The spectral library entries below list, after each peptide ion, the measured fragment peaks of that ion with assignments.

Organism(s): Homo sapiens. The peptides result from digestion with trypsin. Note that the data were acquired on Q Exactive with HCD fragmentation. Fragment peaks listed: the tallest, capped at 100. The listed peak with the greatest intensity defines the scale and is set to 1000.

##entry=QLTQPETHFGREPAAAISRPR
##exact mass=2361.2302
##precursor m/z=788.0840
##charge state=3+
101.071(66) [a1]
105.164(19)
105.220(19)
117.892(13)
119.081(13)
120.081(13) [immonium F]
129.065(14)
129.102(50)
147.113(31)
157.108(17) [y1-H2O]
169.133(32)
175.118(12) [y1]
196.144(51)
197.128(112)
207.979(35)
212.102(36) [int(TQ-H2O)]
214.144(12)
214.155(256) [a2]
224.139(54) [b2-H2O]
225.123(17) [b2-NH3]
230.113(55) [int(TQ)]
237.123(35)
242.150(166) [b2]
265.118(43)
272.171(18) [y2]
274.187(16)
303.874(30)
308.160(19)
325.187(107) [b3-H2O]
326.170(60) [b3-NH3]
342.213(12)
343.197(104) [b3]
360.223(14)
435.234(31)
436.219(15)
453.244(82) [b4-H2O]
469.779(84) [y9++]
471.255(19) [b4]
511.288(33) [int(PAAAIS)]
574.359(15)
624.369(12)
625.658(16)
631.333(233)
640.859(62) [y12++]
651.334(17)
668.344(66)
674.018(37) [y18+++]
699.427(12) [y6]
701.696(19)
704.336(32) [b12-NH3++]
707.701(77) [y19+++]
709.822(13)
714.395(67) [y13++]
730.046(19)
730.380(56)
745.394(34) [y20+++]
745.732(58) [y20+++ 13C]
756.726(14)
768.070(34)
770.396(17)
770.469(14) [y7]
771.393(30)
773.404(16)
776.075(43)
776.407(134)
776.737(244)
782.078(349) [precursor-H2O+++]
782.409(1000) [precursor-NH3+++]
783.159(16)
824.941(13) [y15-NH3++]
833.448(96) [y15++]
859.432(31)
868.445(105)
897.971(41) [y16++]
916.478(37)
924.470(15) [b17++]
925.484(29)
925.982(45)
932.979(14)
937.493(63) [y17-H2O++]
937.986(202) [y17-NH3++]
938.475(126)
946.495(819) [y17++]
960.952(71)
976.495(49)
982.993(38)
983.499(53)
993.505(14)
1001.517(33) [y18-H2O++]
1002.012(63) [y18-NH3++]
1010.525(112) [y18++]
1037.526(12) [b19-NH3++]
1040.037(18)
1052.044(48) [y19-H2O++]
1052.544(95) [y19-NH3++]
1059.514(12)
1061.048(422) [y19++]
1095.562(15)
1103.567(12)
1117.593(34) [y20++]
//
Reliability: almost certain